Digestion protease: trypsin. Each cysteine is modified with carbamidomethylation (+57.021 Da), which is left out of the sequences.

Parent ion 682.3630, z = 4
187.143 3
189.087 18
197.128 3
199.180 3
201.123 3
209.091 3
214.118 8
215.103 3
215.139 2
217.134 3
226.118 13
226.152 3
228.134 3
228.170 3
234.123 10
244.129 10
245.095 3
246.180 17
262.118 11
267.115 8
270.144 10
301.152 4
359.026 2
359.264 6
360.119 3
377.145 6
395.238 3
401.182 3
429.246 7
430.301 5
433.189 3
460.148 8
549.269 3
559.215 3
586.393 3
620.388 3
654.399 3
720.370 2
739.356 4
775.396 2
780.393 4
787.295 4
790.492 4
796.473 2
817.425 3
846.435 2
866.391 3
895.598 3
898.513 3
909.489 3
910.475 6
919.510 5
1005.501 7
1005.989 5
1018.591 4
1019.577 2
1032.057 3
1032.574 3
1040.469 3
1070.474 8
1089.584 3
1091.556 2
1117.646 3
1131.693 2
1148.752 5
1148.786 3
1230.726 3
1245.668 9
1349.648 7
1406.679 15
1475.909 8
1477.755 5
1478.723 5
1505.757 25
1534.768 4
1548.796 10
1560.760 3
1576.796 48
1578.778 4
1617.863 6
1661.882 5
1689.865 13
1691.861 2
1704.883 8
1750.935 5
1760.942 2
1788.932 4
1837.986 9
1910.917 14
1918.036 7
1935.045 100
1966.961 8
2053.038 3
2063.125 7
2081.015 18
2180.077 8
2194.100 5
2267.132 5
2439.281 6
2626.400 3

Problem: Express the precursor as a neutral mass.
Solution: The expression (m/z − 1.00728) × 4 evaluates to 2725.423 Da.

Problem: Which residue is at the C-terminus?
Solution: Lysine, symbol K.

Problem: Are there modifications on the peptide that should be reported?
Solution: Nope.

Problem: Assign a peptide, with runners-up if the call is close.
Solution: TSVNFDKPSCDVNNPRPVIGVAIVK, 0.99

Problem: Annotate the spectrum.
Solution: 246.180 y2 | 359.264 y3 | 430.301 y4 | 586.393 y6 | 895.598 y9 | 1148.752 y11 | 1475.909 y14 | 1750.935 y16 | 1837.986 y17 | 919.510 y17++ | 1935.045 y18 | 2063.125 y19 | 1032.057 y19++ | 1089.584 y20++ | 2439.281 y22 | 189.087 b2 | 549.269 b5 | 228.170 y2-H2O | 1918.036 y18-NH3 | 270.144 b3-H2O | 2180.077 b20-H2O | 228.134 int GVA | 301.152 int SVN | 377.145 int NFD | 460.148 int PSCD | 559.215 int PSCDV | 620.388 int PRPVIG

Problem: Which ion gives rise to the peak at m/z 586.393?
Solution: The signal at m/z 586.393 corresponds to y6, namely the last 6 residues (GVAIVK), charge 1+.

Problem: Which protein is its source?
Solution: TPM domain-containing protein (G4VT07), residues 82 to 106; number of other genes with the same peptide: 1.

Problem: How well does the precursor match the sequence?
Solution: The calculated value is m/z 682.3628, and the resulting error is +0.3 ppm.